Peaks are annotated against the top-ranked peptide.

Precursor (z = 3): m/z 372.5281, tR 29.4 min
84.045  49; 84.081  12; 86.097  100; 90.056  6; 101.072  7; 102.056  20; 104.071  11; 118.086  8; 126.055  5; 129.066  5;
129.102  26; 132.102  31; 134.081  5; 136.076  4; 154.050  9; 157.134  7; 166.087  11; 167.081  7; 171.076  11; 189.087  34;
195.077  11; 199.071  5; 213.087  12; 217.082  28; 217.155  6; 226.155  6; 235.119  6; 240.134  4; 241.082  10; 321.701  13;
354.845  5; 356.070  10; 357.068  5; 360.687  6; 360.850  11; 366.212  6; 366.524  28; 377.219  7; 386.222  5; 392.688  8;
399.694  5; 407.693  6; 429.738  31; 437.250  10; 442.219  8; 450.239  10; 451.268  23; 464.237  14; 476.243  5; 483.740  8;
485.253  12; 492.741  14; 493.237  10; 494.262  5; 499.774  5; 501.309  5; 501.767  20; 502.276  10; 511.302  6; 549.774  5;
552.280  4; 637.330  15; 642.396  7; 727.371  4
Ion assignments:
  132.102 y1
  642.396 y5
  321.701 y5++
  386.222 y6++
  429.738 y7++
  494.262 y8++
  492.741 b8++
  377.219 y6-H2O++
  485.253 y8-H2O++
  241.082 b2-NH3
  483.740 b8-H2O++
  101.072 a1
  366.524 precursor-H2O+++
  511.302 int(ERPK)
  84.045 imm. E-H2O
  84.081 imm. K-NH3
  86.097 imm. L/I
  102.056 imm. E
Likeliest peptide: QESEERPKL
Confidence: 99%
PTMs: none; Chemical formula: C46H78N14O18; Theoretical neutral mass: 1114.5619 Da; Bonds covered: 5 of 8; Taxon: Homo sapiens; Order taken from the database: E5-K8

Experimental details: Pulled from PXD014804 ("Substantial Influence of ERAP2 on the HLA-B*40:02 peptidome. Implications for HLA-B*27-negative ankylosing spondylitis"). The sample was sourced from Homo sapiens. No enzymatic digestion preceded the measurement of these peptides. Peptides were fragmented with HCD and the spectra were recorded on Q Exactive.